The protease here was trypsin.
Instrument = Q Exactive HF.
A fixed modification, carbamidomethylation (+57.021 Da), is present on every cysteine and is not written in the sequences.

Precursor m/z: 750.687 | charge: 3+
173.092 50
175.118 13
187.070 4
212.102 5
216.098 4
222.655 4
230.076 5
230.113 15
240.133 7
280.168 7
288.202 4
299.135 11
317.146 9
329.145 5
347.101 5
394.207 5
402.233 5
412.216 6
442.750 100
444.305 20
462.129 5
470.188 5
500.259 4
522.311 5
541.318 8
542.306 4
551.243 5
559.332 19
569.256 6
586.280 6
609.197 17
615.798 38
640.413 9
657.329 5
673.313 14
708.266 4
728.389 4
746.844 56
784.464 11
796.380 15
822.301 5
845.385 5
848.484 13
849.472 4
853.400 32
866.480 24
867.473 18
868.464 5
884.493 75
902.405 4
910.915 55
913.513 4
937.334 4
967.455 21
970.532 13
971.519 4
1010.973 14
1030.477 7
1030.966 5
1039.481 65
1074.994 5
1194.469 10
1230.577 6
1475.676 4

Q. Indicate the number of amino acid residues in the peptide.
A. A total of 20 residues.

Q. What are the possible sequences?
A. TAGSLDNVFDCADPLDDRLR (almost certain, 99%)

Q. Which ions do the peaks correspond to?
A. 173.092 -> b2 | 175.118 -> y1 | 187.070 -> internal AD | 212.102 -> b3-H2O | 216.098 -> internal AGS | 222.655 -> y3++ | 230.076 -> internal DN | 230.113 -> b3 | 280.168 -> y4++ | 288.202 -> y2 | 299.135 -> b4-H2O | 317.146 -> b4 | 329.145 -> internal DNV | 347.101 -> internal DCA | 412.216 -> b5-H2O | 442.750 -> y7++ | 444.305 -> y3 | 462.129 -> internal DCAD | 500.259 -> y8++ | 541.318 -> y4-H2O | 542.306 -> y4-NH3 | 559.332 -> y4 | 615.798 -> y10++ | 657.329 -> y5-NH3 | 673.313 -> y11++ | 746.844 -> y12++ | 796.380 -> y13++ | 853.400 -> y14++ | 866.480 -> y7-H2O | 867.473 -> y7-NH3 | 884.493 -> y7 | 902.405 -> y15-NH3++ | 910.915 -> y15++ | 967.455 -> y16++ | 1010.973 -> y17++ | 1030.477 -> y18-H2O++ | 1030.966 -> y18-NH3++ | 1039.481 -> y18++ | 1074.994 -> y19++ | 1230.577 -> y10